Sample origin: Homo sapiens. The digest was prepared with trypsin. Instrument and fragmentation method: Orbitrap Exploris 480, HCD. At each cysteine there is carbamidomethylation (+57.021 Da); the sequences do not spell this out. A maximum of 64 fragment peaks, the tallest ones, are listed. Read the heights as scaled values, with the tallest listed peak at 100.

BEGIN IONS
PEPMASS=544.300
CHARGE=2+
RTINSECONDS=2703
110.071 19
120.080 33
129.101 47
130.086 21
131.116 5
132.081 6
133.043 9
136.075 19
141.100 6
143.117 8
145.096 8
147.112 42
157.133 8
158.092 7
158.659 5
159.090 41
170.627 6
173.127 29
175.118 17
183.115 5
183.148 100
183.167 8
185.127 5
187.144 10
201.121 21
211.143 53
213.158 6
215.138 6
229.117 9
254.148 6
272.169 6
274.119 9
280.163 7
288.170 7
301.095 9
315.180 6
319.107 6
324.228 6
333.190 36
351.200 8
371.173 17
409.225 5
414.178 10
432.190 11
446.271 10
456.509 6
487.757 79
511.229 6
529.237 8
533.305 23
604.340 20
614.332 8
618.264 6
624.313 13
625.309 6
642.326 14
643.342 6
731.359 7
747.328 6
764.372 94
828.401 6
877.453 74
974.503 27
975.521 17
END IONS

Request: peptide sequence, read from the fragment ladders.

The precursor's neutral mass is 1086.585 Da, given m/z 544.300 and charge 2+.

y ions in order from the C-terminus, measured from water plus a proton (19.018):
y1 147.112: +128.094 = K
y2 333.190: +186.078 = W
y3 446.271: +113.081 = L/I
y4 533.305: +87.034 = S
y5 604.340: +71.035 = A
y6 764.372: +160.032 = C(+57.02)
y7 877.453: +113.081 = L/I
y8 974.503: +97.050 = P
Spacing between the final y ion and MH+: 113.09 = L/I

b series, reading in from the N-terminus, initial value a proton (1.007):
b2 211.143: +210.136 = a gap that may be L/I + P (this step gives no order)
b3 324.228: +113.085 = L/I
b? 642.326: +318.098 = a gap, left open
From the last b ion up to MH+ less water: 427.26 = a gap, left open

Spectrum assigned to LPLCASLWK (calc. 1086.590 Da). Note that the steps do not separate L from I.

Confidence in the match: 99%
Fragment annotation: 129.101 is y1-H2O, 130.086 is y1-NH3, 133.043 is immonium C(cam), 147.112 is y1, 159.090 is immonium W, 173.127 is int. SL-CO, 183.148 is a2, 201.121 is int. SL, 211.143 is b2, 274.119 is int. LC, 301.095 is int. CAS-H2O, 315.180 is y2-H2O, 319.107 is int. CAS, 324.228 is b3, 333.190 is y2, 371.173 is int. PLC, 432.190 is int. LCAS, 446.271 is y3, 487.757 is y8++, 529.237 is int. PLCAS, 533.305 is y4, 604.340 is y5, 614.332 is a6, 624.313 is b6-H2O, 642.326 is b6, 764.372 is y6, 877.453 is y7, 974.503 is y8